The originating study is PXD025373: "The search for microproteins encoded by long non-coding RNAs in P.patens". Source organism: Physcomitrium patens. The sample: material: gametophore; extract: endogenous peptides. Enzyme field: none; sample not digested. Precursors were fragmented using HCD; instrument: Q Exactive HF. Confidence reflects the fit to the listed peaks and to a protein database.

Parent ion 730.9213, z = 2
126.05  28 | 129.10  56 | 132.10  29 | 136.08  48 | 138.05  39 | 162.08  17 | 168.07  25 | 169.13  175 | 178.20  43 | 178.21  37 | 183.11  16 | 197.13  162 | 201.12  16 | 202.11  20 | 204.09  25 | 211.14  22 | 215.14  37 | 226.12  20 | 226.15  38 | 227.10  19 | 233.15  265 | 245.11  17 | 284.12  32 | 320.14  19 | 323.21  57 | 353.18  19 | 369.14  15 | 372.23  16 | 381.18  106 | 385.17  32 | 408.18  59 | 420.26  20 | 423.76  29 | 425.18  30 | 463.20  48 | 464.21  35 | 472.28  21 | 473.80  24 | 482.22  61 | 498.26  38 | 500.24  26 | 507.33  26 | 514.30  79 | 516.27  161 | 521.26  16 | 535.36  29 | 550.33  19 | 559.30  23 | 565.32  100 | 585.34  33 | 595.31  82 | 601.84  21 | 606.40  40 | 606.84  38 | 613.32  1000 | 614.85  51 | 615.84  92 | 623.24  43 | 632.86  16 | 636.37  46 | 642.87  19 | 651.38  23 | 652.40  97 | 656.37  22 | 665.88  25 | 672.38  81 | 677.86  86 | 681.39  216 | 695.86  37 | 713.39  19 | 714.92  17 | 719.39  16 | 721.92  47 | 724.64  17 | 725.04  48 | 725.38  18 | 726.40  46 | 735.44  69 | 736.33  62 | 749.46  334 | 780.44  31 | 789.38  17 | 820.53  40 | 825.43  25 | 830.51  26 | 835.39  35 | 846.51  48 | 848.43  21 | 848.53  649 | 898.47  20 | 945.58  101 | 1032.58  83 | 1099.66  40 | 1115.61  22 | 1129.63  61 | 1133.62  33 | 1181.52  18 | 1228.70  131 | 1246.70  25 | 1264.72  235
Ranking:
1. VPPKLAELPPGETL [0.99]
Formula: C68H113N15O20 | Calculated mass: 1459.8286 Da | Mass error: -0.4 ppm | Matched intensity: 65% | Protein match: Uncharacterized protein (LOC112288552, A0A2K1JVS8) | Position in protein: 358-371 | Organism: Physcomitrium patens | Neutral mass: 1459.828 Da | Residues the ladder does not order: P3-L5, P10-G11
Fragment assignments:
mz,ion
132.10,y1+
169.13,a2+
197.13,b2+
211.14,int. LP
215.14,y2-H2O+
226.15,int. PK
233.15,y2+
284.12,int. PGE
323.21,int. PPK
381.18,int. PPGE
385.17,int. PGET
482.22,int. PPGET
498.26,y5-H2O+
507.33,int. PPKLA
516.27,y5+
535.36,b5+
550.33,b11++
595.31,y6-H2O+
606.40,b6+
613.32,y6+
614.85,b12++
632.86,y12++
636.37,int. PPKLAE
652.40,int. PKLAEL
656.37,b13-H2O++
672.38,y13-H2O++
681.39,y13++
721.92,precursor-H2O++
726.40,y7+
735.44,b7+
820.53,a8+
830.51,b8-H2O+
848.53,b8+
945.58,b9+
1099.66,b11+
1228.70,b12+
1246.70,y12-H2O+
1264.72,y12+